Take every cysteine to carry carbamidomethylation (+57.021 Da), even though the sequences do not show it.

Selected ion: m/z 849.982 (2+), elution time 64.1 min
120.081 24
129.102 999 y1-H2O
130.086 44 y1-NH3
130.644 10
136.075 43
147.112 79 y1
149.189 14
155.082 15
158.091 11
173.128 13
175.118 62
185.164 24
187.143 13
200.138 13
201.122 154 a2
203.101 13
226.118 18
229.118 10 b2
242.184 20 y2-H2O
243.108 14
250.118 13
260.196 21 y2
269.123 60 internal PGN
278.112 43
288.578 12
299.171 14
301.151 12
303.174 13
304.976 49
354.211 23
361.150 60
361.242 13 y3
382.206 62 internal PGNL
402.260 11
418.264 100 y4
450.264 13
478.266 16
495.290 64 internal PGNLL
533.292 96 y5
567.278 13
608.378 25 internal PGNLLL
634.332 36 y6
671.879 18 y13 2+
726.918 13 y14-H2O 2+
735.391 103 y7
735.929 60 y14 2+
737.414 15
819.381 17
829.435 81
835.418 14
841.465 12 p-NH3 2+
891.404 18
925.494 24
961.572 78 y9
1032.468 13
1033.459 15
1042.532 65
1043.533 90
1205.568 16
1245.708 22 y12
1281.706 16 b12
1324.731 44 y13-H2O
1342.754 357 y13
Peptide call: DIKPGNLLLTTN(+0.98)GTLK (confidence 99%)
PTMs: deamidation on N12
Chemical formula: C75H131N19O25
Matched intensity: 73%
Cleavages seen: 11 of 15
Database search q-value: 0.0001
Observed mass: 1697.949 Da
Residues whose order the peaks leave open: D1-I2, G5-L7

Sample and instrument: Species: Mus musculus. The sample: material: male germ cells; fraction: fraction 4. The protease here was trypsin. Instrument: Q Exactive HF (fragmentation by HCD).